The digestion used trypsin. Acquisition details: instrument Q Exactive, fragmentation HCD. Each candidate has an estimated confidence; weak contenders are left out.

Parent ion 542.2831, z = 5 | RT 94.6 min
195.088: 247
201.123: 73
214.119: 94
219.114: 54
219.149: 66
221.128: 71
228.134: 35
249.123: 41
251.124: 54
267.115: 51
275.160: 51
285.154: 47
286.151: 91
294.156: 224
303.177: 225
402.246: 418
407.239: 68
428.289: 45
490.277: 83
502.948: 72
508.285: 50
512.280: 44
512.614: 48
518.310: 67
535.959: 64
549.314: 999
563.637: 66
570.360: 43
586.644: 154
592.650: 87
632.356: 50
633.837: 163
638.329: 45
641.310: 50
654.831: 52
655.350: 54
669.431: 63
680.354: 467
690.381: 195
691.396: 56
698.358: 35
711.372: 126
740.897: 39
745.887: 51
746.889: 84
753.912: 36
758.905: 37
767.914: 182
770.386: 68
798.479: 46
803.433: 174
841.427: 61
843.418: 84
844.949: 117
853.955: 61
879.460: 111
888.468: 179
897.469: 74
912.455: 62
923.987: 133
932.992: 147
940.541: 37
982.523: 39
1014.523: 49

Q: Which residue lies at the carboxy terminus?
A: Arginine, i.e. R.

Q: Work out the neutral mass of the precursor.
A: Result 2706.379 Da; calc: (m/z − 1.00728) × 5.

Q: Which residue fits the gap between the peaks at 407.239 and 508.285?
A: Peak-to-peak difference 101.046; matches threonine (T), residue mass 101.048.

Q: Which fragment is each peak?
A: b2 (195.088), internal VQ (228.134), y4^2 (275.160), y2-NH3 (286.151), b3 (294.156), y2 (303.177), y3 (402.246), b4 (407.239), b5-H2O (490.277), b5 (508.285), b13^3 (512.280), b13^3 13C (512.614), b14^3 (535.959), y4 (549.314), b11^2 (654.831), y5 (680.354), b12^2 (711.372), b13-H2O^2 (758.905), b13^2 (767.914), b14^2 (803.433), y6 (843.418), b15-H2O^2 (844.949), b15^2 (853.955), b16-H2O^2 (888.468), b16^2 (897.469), b17-H2O^2 (923.987), b17^2 (932.992), b18^2 (1014.523)

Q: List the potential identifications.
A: GHVLTEKEREELLATSAYMFVQR 0.99

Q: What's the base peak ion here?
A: m/z 549.314 = y4; the last 4 residues (FVQR), charge 1+.